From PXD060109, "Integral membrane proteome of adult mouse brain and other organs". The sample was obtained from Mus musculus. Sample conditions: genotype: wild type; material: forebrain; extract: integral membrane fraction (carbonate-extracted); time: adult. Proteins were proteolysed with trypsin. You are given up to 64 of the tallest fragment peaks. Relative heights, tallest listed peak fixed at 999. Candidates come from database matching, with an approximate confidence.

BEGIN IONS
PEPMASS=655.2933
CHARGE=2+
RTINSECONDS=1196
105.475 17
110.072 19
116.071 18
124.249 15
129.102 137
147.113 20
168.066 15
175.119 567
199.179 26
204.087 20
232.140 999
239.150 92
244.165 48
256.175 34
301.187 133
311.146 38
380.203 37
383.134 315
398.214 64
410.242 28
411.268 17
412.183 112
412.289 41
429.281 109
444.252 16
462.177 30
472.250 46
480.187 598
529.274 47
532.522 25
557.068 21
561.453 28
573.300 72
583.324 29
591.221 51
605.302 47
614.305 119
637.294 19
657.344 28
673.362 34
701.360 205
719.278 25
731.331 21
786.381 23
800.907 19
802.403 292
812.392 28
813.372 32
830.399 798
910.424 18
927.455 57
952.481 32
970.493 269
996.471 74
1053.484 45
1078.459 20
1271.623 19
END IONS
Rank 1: VRDTTQEPC[Trioxidation]GR
Estimated confidence: 0.90
Chemical formula: C49H84N18O22S | Backbone bonds with an ion: 8 of 10 | Organism: Mus musculus | Neutral mass: 1308.572 Da | Stretches of unproven order: V1-R2, D3-T4
Marked peaks:
y1	175.119
y2	232.140
y3	383.134
y4	480.187
b2	256.175
b4	472.250
b5	573.300
b6	701.360
b7	830.399
b8	927.455
y4-H2O	462.177
y5-H2O	591.221
y6-H2O	719.278
b2-NH3	239.150
b7-H2O	812.392
b7-NH3	813.372
b8-NH3	910.424
a6	673.362
a7	802.403